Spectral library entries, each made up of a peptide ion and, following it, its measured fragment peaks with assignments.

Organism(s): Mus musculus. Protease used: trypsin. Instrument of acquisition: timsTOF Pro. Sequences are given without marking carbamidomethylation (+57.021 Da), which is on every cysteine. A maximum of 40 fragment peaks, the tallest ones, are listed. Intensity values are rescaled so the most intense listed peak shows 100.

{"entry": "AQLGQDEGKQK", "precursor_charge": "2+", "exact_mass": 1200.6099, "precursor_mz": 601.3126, "mz_array": [313.187, 387.236, 403.266, 460.289, 498.232, 502.264, 556.792, 557.281, 558.265, 565.791, 589.329, 592.309, 615.281, 668.310, 686.335, 704.356, 743.336, 761.342, 782.324, 815.388, 832.416, 838.397, 854.385, 856.415, 871.426, 874.426, 889.436, 927.452, 961.468, 984.509, 985.502, 986.496, 1002.521, 1028.548, 1055.510, 1113.549, 1149.543, 1166.581, 1184.574, 1201.618], "intensity_array": [4, 2, 3, 9, 2, 2, 6, 11, 2, 10, 11, 3, 5, 4, 4, 18, 6, 2, 2, 6, 11, 3, 2, 3, 6, 2, 91, 2, 2, 4, 4, 5, 70, 2, 3, 2, 3, 18, 11, 100], "ann": ["b3", "", "y3", "y4", "", "", "y10-H2O++", "y10-NH3++", "", "y10++", "y5", "parent-H2O++", "", "", "", "y6", "", "", "b8-NH3", "y7-NH3", "y7", "", "", "", "y8-H2O", "", "y8", "b9", "", "y9-H2O", "y9-NH3", "", "y9", "", "b10", "y10-NH3", "", "", "", "parent"]}
Estimated probability: 99%